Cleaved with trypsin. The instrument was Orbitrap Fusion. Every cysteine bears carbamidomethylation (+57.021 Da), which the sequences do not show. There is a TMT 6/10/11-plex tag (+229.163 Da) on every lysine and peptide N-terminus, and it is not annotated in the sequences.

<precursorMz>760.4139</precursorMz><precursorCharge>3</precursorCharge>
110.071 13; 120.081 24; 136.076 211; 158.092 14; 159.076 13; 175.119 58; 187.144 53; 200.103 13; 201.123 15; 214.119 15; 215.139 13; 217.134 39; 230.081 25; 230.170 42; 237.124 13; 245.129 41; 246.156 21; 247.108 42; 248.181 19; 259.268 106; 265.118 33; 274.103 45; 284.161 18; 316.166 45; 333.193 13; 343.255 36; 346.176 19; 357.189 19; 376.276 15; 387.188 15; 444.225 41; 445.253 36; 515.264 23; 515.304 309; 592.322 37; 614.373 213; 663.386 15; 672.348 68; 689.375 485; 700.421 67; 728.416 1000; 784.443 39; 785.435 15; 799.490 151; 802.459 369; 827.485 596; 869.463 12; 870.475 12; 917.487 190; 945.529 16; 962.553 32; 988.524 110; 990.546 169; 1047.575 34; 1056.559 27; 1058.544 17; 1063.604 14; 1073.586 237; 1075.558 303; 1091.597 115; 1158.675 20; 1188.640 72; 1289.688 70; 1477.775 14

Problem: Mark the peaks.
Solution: y1 +R (175.119), y2 +A (246.156), y4 +AQ (445.253), y5 +F (592.322), y6 +P (689.375), y7 +L (802.459), y8 +D (917.487), y9 +A (988.524), y10 +S (1075.558), y11 +I (1188.640), y12 +T (1289.688), b1 +L (343.255), b3 +GD (515.304), b4 +V (614.373), b5 +N (728.416), b6 +V (827.485), b7 +Y (990.546), b8 +T (1091.597), b12 (1477.775), y1-NH3 (158.092), y3-NH3 (357.189), y6-NH3 (672.348), y7-NH3 (785.435), b8-H2O (1073.586), a5 (700.421), a6 (799.490), a7 (962.553), a8 (1063.604), internal SA (159.076), internal TI-CO (187.144), internal AQ (200.103), internal IS (201.123), internal VN (214.119), internal TI (215.139), internal PF-CO (217.134), internal YT-CO (237.124), internal PF (245.129), internal YT-H2O (247.108), internal YT (265.118), internal SAD (274.103), internal PFA (316.166), internal ISAD (387.188), internal PFAQ (444.225), internal PFAQA (515.264), immonium F (120.081), immonium Y (136.076), tag ion (230.170)

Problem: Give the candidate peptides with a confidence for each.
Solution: LGDVNVYTISADLPFAQAR
Assignment confidence: 99%

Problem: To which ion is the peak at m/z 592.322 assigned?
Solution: m/z 592.322: y5, the last 5 residues (FAQAR), charge 1+.

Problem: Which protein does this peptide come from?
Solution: Thiol peroxidase (tpx, P80864), residues 74 to 92.

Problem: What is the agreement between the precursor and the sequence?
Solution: Error in ppm: +1.7 (calculated m/z 760.4126).

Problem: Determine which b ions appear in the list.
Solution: b1, b3, b4, b5, b6, b7, b8 and b12.